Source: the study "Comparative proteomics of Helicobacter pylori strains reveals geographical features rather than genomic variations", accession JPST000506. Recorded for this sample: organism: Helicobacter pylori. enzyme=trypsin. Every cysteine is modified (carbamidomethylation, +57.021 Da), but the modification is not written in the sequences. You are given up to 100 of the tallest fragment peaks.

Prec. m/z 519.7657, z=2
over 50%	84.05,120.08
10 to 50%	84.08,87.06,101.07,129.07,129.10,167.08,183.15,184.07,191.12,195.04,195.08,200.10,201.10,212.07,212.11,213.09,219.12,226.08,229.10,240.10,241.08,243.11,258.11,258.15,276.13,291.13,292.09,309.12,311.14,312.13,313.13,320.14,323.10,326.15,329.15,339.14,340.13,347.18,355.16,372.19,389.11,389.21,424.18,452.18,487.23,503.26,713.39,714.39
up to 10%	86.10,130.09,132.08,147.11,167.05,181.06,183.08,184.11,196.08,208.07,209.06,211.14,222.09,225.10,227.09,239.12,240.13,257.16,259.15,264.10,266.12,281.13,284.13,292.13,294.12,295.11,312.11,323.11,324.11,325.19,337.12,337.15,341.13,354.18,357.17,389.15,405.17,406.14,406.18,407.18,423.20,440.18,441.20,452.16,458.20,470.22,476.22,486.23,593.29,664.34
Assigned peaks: 147.11 y1 | 184.11 a2 | 195.08 b2-NH3 | 212.11 b2 | 257.16 y2-H2O | 258.15 y2-NH3 | 309.12 b3-NH3 | 326.15 b3 | 372.19 y3-NH3 | 389.21 y3 | 406.18 b4-NH3 | 423.20 b4 | 486.23 y4-NH3 | 503.26 y4 | 713.39 y6
Peptide call: PNNPINNQK
Estimated confidence: 0.99
Close rivals: none in contention
Elemental formula: C43H71N15O15
Error: -8.2 ppm
Share of listed intensity explained: 18%
Cleavages seen: 6 of 8
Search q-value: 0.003
From protein: 3-dehydroquinate dehydratase (aroQ, Q48255)
Position in protein: 159-167
Organism: Helicobacter pylori
Observed mass: 1037.517 Da
Residues whose order the peaks leave open: P1-N2, N7-Q8